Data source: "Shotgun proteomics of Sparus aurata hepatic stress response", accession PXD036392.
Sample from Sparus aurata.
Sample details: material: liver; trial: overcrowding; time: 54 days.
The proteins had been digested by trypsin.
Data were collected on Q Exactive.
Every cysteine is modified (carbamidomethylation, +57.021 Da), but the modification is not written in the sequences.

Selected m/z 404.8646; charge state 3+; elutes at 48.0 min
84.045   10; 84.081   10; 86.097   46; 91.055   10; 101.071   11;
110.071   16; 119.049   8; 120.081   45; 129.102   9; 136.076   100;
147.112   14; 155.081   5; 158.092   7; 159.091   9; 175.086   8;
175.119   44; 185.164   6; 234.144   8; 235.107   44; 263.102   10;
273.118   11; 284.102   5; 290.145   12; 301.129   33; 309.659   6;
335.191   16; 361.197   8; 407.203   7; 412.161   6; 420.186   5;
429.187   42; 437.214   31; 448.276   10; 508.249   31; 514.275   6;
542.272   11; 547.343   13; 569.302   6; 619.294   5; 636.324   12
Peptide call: YHQLYAFDR [99%]
Mods: none
Molecular formula: C57H77N15O15
Intensity explained: 75%
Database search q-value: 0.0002
Measured neutral mass: 1211.572 Da
Ion assignments:
84.045   10 Q-NH3 immonium; 84.081   10 n/a; 86.097   46 L/I immonium; 91.055   10 n/a; 101.071   11 Q immonium;
110.071   16 H immonium; 119.049   8 n/a; 120.081   45 F immonium; 129.102   9 n/a; 136.076   100 Y immonium;
147.112   14 n/a; 155.081   5 n/a; 158.092   7 y1-NH3; 159.091   9 n/a; 175.086   8 n/a;
175.119   44 y1; 185.164   6 n/a; 234.144   8 n/a; 235.107   44 internal YA; 263.102   10 internal FD;
273.118   11 y2-NH3; 284.102   5 n/a; 290.145   12 y2; 301.129   33 b2; 309.659   6 n/a;
335.191   16 n/a; 361.197   8 n/a; 407.203   7 n/a; 412.161   6 b3-NH3; 420.186   5 y3-NH3;
429.187   42 b3; 437.214   31 y3; 448.276   10 n/a; 508.249   31 y4; 514.275   6 a4;
542.272   11 b4; 547.343   13 n/a; 569.302   6 n/a; 619.294   5 n/a; 636.324   12 n/a